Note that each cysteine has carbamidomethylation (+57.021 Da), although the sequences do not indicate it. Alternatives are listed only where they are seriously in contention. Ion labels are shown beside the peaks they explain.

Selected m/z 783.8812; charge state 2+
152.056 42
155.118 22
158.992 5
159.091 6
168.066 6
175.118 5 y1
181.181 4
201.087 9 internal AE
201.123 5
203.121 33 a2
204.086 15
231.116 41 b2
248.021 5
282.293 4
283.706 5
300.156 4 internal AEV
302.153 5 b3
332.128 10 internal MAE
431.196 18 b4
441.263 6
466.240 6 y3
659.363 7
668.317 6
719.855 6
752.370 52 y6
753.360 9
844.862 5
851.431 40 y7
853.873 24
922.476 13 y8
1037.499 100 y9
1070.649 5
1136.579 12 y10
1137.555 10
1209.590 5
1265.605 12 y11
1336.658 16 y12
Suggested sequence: VMAEVDAVSAQYQR
Estimated probability: 99%
Chemical formula: C66H107N19O23S
Theoretical neutral mass: 1565.7508 Da
Error: -1.9 ppm
Share of listed intensity explained: 65%
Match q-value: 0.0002
From protein: Dynein heavy chain, cytoplasmic (dhc-1, Q19020)
Protein positions: 3733-3746
Precursor neutral mass: 1565.748 Da
Stretches of unproven order: V1-M2, S9-Q11, Y12-Q13

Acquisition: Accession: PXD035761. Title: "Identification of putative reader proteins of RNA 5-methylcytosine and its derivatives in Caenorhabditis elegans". This sample is of Caenorhabditis elegans origin. Conditions of this sample: material: whole worm lysate, RNA bait pulldown; time: gravid adult; medium: NGM plates with E. coli HB101. Protease used: trypsin. Instrument used: Q Exactive. Fragments with a clear isotope pattern were recalculated as singly charged ions.